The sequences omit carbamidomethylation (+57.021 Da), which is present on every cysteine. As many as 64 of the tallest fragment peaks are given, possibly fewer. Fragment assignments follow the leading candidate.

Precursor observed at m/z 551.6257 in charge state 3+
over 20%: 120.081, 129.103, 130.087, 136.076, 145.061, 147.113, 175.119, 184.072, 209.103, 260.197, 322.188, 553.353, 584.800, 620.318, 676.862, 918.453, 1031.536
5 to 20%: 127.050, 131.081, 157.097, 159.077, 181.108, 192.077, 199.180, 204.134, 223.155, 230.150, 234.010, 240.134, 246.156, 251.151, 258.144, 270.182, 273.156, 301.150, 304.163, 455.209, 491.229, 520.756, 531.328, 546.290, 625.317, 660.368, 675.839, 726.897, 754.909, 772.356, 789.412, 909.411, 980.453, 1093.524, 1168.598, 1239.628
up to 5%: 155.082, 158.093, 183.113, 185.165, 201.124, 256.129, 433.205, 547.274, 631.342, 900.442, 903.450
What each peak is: 129.103 -> y1-18, 130.087 -> y1-17, 145.061 -> b1, 147.113 -> y1, 157.097 -> int GV, 181.108 -> int AH-28, 184.072 -> b2-18, 209.103 -> int AH, 223.155 -> int HL-28, 251.151 -> int HL, 260.197 -> y2, 270.182 -> int GVL, 273.156 -> a3, 301.150 -> b3, 322.188 -> int LAH, 531.328 -> y4, 584.800 -> y9^2, 620.318 -> y10^2, 660.368 -> y5, 676.862 -> y11^2, 754.909 -> y13^2, 789.412 -> y6, 900.442 -> y7-18, 918.453 -> y7, 1031.536 -> y8, 1168.598 -> y9, 1239.628 -> y10
Leading candidate: [Carbamyl]-TGVLAHLEEERDLK
Posterior probability: 99%
Mods: carbamylation on the N-terminus | Formula: C70H117N21O25 | Intensity explained: 66% | Bond coverage: 11 of 13 | Source protein: Myosin-11 (MYH11, P35749) | Position in protein: 772-785 | Organism: Homo sapiens | Order not fixed by the main ion series: G2-V3, R11-D12

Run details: This sample is of Homo sapiens origin. Experimental condition: material: lung tissue; clinical group: adjacent non-tumor lung; method: label-free LC-MS/MS, Q Exactive, basic reversed-phase fractionation; fraction: bRPLC fraction 06. Peptides were generated by digestion with trypsin. Which fragmentation method? HCD.